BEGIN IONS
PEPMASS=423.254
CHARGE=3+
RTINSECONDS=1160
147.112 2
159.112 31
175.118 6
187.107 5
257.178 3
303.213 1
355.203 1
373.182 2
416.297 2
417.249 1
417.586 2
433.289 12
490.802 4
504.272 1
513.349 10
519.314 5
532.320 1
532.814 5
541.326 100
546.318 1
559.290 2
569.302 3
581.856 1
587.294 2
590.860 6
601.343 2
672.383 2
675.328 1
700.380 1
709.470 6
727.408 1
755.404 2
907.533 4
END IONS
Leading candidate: SVTDRPVPIKR
Match probability: 99%
Could also be: none close
PTMs: none
Chemical formula: C55H98N18O16
Calculated mass: 1266.7408 Da
Share of listed intensity explained: 87%
Bond coverage: 9 of 10
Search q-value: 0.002
Precursor neutral mass: 1266.740 Da
Peptide ends: one end was not made by the enzyme
Residues the ladder does not order: P6-V7
Peak annotations: y9++ 541.326; a2 159.112; y7++ 433.289; y4 513.349; y1 175.118; y6 709.470; y10++ 590.860; y9-NH3++ 532.814; b2 187.107; y8++ 490.802; y4++ 257.178; int(TDR) 373.182; y3 416.297; b7 755.404; a7 727.408; y2 303.213; y10-H2O++ 581.856; y9-H2O++ 532.320; p-H2O+++ 417.249

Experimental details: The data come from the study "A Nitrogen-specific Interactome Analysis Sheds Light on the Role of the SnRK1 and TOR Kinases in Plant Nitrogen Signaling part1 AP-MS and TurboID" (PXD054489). The analysed material came from Arabidopsis thaliana. Recorded for this sample: strain: PSB-D cell culture; material: cell suspension culture cells. Peptides were produced with trypsin as the protease. Instrument | Q Exactive.